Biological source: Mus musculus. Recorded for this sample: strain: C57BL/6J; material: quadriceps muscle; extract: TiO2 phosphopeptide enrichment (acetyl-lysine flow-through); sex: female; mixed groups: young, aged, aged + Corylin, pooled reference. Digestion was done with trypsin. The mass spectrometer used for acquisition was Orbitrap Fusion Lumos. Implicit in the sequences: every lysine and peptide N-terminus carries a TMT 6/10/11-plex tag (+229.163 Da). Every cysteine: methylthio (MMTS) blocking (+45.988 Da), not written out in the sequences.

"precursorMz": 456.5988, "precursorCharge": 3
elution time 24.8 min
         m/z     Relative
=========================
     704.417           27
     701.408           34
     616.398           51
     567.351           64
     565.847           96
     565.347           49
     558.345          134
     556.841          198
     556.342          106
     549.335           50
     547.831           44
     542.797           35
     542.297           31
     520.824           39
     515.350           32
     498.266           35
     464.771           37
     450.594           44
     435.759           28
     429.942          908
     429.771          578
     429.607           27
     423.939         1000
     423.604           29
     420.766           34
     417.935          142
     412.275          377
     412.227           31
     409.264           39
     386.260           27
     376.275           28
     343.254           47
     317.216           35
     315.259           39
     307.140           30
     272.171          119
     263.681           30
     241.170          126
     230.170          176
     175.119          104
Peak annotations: 175.119 y1; 317.216 y3++; 429.771 y5++; 343.254 b1; 515.350 y2-NH3; 616.398 y3-NH3; 420.766 y5-H2O++; 412.275 b2-H3PO4; 315.259 a1; 423.939 parent-H3PO4+++; 450.594 parent-H2O+++; 230.170 tag ion
Match: LS(+79.97)PQTKR
Confidence: 90%
Elemental formula: C51[13C]8H105N14[15N]2O18P | Monoisotopic mass: 1366.7739 Da | Precursor error: +0.5 ppm | Bond coverage: 4 of 6 | From protein: Myomesin-1 (Myom1, Q62234) | Protein positions: 123-129 | Organism: Mus musculus